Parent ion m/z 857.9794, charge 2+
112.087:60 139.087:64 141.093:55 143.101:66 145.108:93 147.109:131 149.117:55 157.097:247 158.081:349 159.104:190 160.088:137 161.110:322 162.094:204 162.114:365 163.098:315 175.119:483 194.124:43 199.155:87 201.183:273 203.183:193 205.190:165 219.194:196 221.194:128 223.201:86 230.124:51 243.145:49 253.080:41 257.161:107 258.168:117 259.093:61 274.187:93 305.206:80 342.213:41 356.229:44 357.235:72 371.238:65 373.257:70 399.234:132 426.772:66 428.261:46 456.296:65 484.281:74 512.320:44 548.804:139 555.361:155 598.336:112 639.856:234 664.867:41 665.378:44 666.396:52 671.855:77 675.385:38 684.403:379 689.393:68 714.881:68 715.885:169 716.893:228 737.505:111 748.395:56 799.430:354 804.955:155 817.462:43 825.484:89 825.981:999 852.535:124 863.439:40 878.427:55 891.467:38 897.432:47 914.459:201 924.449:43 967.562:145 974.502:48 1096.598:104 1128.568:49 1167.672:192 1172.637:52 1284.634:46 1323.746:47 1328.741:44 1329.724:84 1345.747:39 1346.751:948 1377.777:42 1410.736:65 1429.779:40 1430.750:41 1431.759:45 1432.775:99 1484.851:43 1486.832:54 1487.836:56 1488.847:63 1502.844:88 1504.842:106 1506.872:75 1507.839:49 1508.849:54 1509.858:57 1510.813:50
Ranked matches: {"[+304.2054]-K[+304.2054]DDEVM[+15.9949]VVR": "90%"}
Mods: an iTRAQ 8-plex tag on the N-terminus, an iTRAQ 8-plex tag on K1 and oxidation on M6; Molecular formula: C59[13C]14H127N19[15N]2O23S; Calculated monoisotopic mass: 1713.9545 Da; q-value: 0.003; Protein match: KOW domain-containing protein (PTTT1_LOCUS48903, A0A8J9TMB3); Protein's organism: Phaeodactylum tricornutum; Order taken from the database: none
Assignments: 112.09 = imm. R-NH3; 175.12 = y1; 257.16 = y2-NH3; 274.19 = y2; 356.23 = y3-NH3; 373.26 = y3; 548.80 = b4²⁺; 555.36 = y5-CH4SO; 598.34 = b5²⁺; 671.86 = b6²⁺; 684.40 = y6-CH4SO; 737.51 = b1; 748.40 = y6; 799.43 = y7-CH4SO; 825.98 = p-CH4SO²⁺; 852.54 = b2; 863.44 = y7; 967.56 = b3; 1096.60 = b4; 1377.78 = b7-CH4SO

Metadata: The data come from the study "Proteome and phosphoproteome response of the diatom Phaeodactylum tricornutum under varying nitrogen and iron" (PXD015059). Material from Phaeodactylum tricornutum was analysed. Conditions of this sample: material: cells. The proteins had been digested by trypsin. Acquired on LTQ Orbitrap Velos.